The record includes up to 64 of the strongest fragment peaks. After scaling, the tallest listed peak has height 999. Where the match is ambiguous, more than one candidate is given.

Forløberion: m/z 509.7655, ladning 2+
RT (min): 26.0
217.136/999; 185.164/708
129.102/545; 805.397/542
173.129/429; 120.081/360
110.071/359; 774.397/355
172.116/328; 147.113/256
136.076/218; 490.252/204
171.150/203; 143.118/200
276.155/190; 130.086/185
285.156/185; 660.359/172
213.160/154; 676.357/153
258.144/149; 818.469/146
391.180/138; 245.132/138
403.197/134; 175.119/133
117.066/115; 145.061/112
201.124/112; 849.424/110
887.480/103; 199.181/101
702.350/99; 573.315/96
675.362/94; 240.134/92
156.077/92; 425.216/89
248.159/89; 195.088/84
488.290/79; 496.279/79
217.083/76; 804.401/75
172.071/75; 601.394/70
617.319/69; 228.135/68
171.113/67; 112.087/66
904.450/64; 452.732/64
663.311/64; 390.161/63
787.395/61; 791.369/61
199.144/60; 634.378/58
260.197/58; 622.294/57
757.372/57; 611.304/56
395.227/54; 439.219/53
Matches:
#1 MLNGIVDEK 99%
Mods: none | Elemental formula: C43H75N11O15S | Monoisotopic mass: 1017.5165 Da | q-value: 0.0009 | Order not shown by the fragments: G4-I5
Peak annotations:
| m/z | ion |
|---|---|
| 129.10 | y1-18 |
| 130.09 | y1-17 |
| 147.11 | y1 |
| 217.14 | a2 |
| 245.13 | b2 |
| 258.14 | y2-18 |
| 276.16 | y2 |
| 285.16 | internal-LNG |
| 391.18 | y3 |
| 490.25 | y4 |
| 660.36 | y6 |
| 757.37 | y7-17 |
| 774.40 | y7 |
| 887.48 | y8 |

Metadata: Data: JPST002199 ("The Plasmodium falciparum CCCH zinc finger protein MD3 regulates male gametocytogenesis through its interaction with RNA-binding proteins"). Experimental condition: organism: Plasmodium falciparum. Digestion: trypsin. Method used for fragmentation: HCD.